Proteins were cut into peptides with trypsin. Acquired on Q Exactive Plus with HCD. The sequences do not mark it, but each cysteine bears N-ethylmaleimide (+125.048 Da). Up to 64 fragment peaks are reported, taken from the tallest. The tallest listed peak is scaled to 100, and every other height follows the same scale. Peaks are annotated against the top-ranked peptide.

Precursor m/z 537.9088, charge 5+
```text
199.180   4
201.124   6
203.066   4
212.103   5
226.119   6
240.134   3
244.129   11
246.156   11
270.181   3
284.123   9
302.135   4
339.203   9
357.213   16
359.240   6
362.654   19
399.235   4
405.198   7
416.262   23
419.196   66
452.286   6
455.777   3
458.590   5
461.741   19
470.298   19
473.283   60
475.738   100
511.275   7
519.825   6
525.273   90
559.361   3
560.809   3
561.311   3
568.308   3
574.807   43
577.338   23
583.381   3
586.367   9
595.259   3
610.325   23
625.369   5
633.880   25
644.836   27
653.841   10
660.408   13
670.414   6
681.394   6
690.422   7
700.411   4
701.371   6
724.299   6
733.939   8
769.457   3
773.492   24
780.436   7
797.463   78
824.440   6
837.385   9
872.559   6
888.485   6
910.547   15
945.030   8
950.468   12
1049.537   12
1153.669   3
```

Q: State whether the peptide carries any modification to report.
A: Modifications to report: none.

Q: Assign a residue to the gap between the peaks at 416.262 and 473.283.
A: The match is glycine (G): gap 57.021, residue mass 57.021.

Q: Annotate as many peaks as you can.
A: 201.124 -> internal SL, 212.103 -> internal PN, 244.129 -> internal DK, 246.156 -> y2, 270.181 -> internal VVA, 357.213 -> internal IDK, 359.240 -> y3, 362.654 -> b6^2+, 399.235 -> y8^2+, 416.262 -> y4, 419.196 -> b7^2+, 455.777 -> y9^2+, 470.298 -> internal LIDK, 473.283 -> y5, 475.738 -> b8^2+, 519.825 -> y10^2+, 525.273 -> b9^2+, 574.807 -> b10^2+, 577.338 -> y11^2+, 586.367 -> y6, 595.259 -> b5, 610.325 -> b11^2+, 625.369 -> y12-NH3^2+, 633.880 -> y12^2+, 644.836 -> b12-H2O^2+, 653.841 -> b12^2+, 690.422 -> y13^2+, 700.411 -> y7, 724.299 -> b6, 733.939 -> y14^2+, 769.457 -> y15^2+, 780.436 -> y8-NH3, 797.463 -> y8, 824.440 -> b15^2+, 837.385 -> b7, 888.485 -> b16^2+, 910.547 -> y9, 945.030 -> b17^2+, 950.468 -> b8, 1049.537 -> b9, 1153.669 -> y11

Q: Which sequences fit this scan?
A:
1) ARDDHELIVVASLIDKLPNLGGLAR (prob. 99%)

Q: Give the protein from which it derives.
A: LP02352p (Dmel\CG18596, Q9VD22), residues 980 to 1004.

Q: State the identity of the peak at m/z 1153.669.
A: m/z 1153.669 corresponds to y11, i.e. the last 11 residues (DKLPNLGGLAR), charge 1+.